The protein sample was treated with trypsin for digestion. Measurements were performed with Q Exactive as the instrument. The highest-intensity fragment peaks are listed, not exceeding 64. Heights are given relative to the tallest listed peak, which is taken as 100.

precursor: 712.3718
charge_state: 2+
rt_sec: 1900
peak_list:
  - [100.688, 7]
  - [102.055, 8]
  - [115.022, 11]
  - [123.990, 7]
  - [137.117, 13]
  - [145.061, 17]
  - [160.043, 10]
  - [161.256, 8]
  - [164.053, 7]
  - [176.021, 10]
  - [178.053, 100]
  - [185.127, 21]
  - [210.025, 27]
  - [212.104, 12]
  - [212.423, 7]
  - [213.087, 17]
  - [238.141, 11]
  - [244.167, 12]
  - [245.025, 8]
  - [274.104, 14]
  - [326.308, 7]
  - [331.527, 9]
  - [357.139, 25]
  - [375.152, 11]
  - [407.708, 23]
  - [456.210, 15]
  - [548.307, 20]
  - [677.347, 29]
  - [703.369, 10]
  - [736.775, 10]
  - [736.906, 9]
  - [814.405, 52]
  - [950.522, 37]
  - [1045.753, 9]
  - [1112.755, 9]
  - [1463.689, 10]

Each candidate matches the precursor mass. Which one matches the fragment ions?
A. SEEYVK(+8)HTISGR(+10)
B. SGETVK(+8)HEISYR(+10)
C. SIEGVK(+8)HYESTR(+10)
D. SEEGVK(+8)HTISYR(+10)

B - SGETVK(+8)HEISYR(+10).

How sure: 0.99
Labelled peaks:
- 102.055: immonium E
- 145.061: b2
- 185.127: y1
- 274.104: b3
- 357.139: b4-H2O
- 375.152: b4
- 407.708: y6(2+)
- 456.210: b5-H2O
- 548.307: y4
- 677.347: y5
- 703.369: parent-H2O(2+)
- 814.405: y6
- 950.522: y7